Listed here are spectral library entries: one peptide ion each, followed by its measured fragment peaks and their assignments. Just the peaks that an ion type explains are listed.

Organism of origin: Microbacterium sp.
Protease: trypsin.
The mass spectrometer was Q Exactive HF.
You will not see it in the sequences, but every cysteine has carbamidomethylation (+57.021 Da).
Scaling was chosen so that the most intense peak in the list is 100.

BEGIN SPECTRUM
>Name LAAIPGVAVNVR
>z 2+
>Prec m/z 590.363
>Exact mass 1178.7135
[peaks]
86.097 | 29 "immonium L/I" / 155.081 | 5 "internal PG" / 157.133 | 21 "a2" / 175.119 | 6 "y1" / 185.128 | 45 "b2" /
211.143 | 6 "internal IP" / 254.148 | 3 "internal PGV" / 256.165 | 65 "b3" / 270.180 | 2 "internal VAV" / 325.187 | 3 "internal PGVA" /
341.254 | 11 "a4" / 369.248 | 3 "b4" / 406.241 | 2 "y8++" / 487.298 | 2 "y4" / 558.337 | 4 "y5" /
657.401 | 2 "y6" / 714.425 | 7 "y7" / 794.452 | 3 "y8-NH3" / 811.477 | 100 "y8" / 995.596 | 2 "y10"
END SPECTRUM
ID confidence: 0.99